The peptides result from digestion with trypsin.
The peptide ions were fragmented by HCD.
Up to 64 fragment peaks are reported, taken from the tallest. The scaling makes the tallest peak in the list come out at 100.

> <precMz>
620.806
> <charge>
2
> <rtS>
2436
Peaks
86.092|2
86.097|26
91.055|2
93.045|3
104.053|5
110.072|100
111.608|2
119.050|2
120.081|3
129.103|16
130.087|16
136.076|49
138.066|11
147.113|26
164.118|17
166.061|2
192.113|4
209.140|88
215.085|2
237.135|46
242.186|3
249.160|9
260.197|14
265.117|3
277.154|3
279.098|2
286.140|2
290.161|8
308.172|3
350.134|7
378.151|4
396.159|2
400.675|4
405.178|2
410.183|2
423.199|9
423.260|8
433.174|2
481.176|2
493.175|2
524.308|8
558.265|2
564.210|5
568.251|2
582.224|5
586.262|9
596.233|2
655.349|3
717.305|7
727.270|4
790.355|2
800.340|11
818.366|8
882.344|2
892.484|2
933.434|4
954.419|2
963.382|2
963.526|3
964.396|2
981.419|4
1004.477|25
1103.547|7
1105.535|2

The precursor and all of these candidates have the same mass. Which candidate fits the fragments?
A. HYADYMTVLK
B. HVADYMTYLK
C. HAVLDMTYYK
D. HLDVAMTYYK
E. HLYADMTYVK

B (HVADYMTYLK).

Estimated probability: 0.99
Annotation:
86.097 → immonium L/I
104.053 → immonium M
110.072 → immonium H
129.103 → y1-H2O+
130.087 → y1-NH3+
136.076 → immonium Y
147.113 → y1+
209.140 → a2+
237.135 → b2+
242.186 → y2-H2O+
249.160 → internal-YL-CO
260.197 → y2+
265.117 → internal-TY
277.154 → internal-YL
279.098 → internal-DY
286.140 → internal-VAD
290.161 → b3-H2O+
308.172 → b3+
350.134 → internal-ADY
378.151 → internal-YMT-H2O
396.159 → internal-YMT
400.675 → b7-H2O++
423.199 → b4+
423.260 → y3+
481.176 → internal-ADYM
524.308 → y4+
558.265 → a5+
568.251 → b5-H2O+
586.262 → b5+
655.349 → y5+
717.305 → b6+
800.340 → b7-H2O+
933.434 → y7+
981.419 → b8+
1004.477 → y8+
1103.547 → y9+